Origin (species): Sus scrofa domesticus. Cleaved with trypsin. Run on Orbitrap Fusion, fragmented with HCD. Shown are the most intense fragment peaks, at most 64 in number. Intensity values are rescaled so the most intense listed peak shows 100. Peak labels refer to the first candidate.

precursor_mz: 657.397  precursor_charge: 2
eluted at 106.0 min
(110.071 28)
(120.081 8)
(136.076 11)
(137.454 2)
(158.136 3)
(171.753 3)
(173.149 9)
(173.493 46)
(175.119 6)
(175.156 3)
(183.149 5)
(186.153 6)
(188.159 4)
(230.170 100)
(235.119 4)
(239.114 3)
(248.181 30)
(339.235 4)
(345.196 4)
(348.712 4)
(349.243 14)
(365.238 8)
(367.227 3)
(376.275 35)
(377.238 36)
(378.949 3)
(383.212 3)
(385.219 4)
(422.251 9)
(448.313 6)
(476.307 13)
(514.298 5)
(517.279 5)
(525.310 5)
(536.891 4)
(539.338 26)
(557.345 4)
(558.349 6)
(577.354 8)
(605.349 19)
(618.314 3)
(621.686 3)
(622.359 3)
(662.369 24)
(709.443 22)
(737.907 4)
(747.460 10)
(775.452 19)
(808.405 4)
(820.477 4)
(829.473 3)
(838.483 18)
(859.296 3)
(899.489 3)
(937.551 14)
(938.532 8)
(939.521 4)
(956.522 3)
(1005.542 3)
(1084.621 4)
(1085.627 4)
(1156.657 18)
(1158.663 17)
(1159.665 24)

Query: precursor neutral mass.
1312.779 Da, obtained as 2 × (m/z − 1.00728).

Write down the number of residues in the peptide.
The peptide has 7 residues.

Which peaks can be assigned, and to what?
376.28: y1 +K(tmt)
539.34: y2 +Y
709.44: y4 +GI
838.48: y5 +E
937.55: y6 +V
377.24: b1 +(tmt)-F
476.31: b2 +V
605.35: b3 +E
662.37: b4 +G
775.45: b5 +I
820.48: y5-H2O
349.24: a1
448.31: a2
577.35: a3
747.46: a5
120.08: imm. F
136.08: imm. Y
230.17: whole tag

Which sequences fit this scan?
* (tmt)-FVEGIYK(tmt) (probable)

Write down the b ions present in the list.
b1, b2, b3, b4 and b5.

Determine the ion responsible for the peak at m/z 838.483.
The identity of the m/z 838.483 peak is y5: the last 5 residues (EGIYK), charge 1+.

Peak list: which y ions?
y1, y2, y4, y5 and y6.

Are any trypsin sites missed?
No site was missed.